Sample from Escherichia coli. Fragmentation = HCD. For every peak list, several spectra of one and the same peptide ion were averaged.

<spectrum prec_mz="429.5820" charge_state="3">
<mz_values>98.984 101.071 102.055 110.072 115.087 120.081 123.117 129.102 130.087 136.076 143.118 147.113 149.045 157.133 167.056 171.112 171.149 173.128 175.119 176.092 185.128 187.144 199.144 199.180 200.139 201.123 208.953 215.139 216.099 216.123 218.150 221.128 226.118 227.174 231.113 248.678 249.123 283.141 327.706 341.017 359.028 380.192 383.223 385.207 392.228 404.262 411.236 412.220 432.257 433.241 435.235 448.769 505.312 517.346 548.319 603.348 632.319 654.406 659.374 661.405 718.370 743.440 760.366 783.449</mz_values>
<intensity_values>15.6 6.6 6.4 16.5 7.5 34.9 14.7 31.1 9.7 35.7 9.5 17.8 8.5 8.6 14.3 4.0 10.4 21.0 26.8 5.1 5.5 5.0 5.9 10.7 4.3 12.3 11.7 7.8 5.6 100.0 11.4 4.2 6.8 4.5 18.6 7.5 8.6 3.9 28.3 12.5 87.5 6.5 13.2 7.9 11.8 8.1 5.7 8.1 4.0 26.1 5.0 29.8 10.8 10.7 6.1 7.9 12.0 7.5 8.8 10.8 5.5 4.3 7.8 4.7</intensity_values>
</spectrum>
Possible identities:
1) VKDLLDGLSQAK (90%)
Mods: none; Formula: C56H99N15O19; Monoisotopic mass: 1285.7242 Da; Organism: Escherichia coli; Order taken from the database: V1-L5, G7-L8, S9-Q10
Assigned peaks: 101.071 -> Q immonium; 129.102 -> y1-H2O; 130.087 -> y1-NH3; 147.113 -> y1; 200.139 -> y2-H2O; 201.123 -> y2-NH3; 218.150 -> y2; 433.241 -> y4; 603.348 -> y6; 718.370 -> y7